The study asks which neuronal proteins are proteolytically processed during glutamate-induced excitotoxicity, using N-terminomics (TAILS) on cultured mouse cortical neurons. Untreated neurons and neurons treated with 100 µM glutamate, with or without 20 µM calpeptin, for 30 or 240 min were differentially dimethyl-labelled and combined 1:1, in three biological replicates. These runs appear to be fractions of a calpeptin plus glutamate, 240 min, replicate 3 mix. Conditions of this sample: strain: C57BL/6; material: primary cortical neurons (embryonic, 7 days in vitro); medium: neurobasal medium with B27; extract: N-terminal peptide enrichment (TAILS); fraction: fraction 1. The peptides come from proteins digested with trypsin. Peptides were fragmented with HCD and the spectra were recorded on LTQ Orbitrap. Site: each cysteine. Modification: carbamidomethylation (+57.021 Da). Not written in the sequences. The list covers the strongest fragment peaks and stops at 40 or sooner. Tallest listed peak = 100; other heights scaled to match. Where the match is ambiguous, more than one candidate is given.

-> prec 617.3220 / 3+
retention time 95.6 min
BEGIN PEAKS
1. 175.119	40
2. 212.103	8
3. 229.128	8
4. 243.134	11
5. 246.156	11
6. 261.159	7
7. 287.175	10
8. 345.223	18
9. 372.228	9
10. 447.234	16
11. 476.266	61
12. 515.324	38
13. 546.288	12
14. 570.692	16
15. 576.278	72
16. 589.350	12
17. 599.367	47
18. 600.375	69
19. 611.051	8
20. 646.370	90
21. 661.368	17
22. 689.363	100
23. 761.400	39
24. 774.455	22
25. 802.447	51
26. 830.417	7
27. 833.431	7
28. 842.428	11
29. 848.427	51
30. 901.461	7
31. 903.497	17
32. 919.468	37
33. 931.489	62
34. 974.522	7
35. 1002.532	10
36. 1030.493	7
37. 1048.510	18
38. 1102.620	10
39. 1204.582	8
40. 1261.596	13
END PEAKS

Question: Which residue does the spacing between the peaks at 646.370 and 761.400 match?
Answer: Peak-to-peak difference 115.030; matches aspartate (D), residue mass 115.027.

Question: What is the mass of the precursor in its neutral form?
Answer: 1848.944 Da, which is the difference m/z − 1.00728 multiplied by 3.

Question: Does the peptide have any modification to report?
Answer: Yes, it carries dimethylation on the N-terminus.

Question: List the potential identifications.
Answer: [+28.0313]-RFDEILEASDGIMVAR, probability 90%

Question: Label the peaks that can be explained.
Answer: {"y1+": 175.119, "y2-NH3+": 229.128, "internal EI": 243.134, "y2+": 246.156, "y3+": 345.223, "b3+": 447.234, "y4+": 476.266, "b4+": 576.278, "y5+": 589.350, "y6+": 646.370, "a5+": 661.368, "b5+": 689.363, "y7+": 761.400, "a6+": 774.455, "b6+": 802.447, "y8-H2O+": 830.417, "y8+": 848.427, "y9-H2O+": 901.461, "a7+": 903.497, "y9+": 919.468, "b7+": 931.489, "b8+": 1002.532, "y10-H2O+": 1030.493, "y10+": 1048.510, "b10+": 1204.582, "b11+": 1261.596}

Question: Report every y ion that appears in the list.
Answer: y1, y2, y3, y4, y5, y6, y7, y8, y9 and y10.

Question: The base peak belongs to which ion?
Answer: For m/z 689.363, the assignment is b5+: the first 5 residues (RFDEI), charge 1+.

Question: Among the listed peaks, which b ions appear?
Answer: b3, b4, b5, b6, b7, b8, b10 and b11.

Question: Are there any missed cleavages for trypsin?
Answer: Uncut after R1; total 1.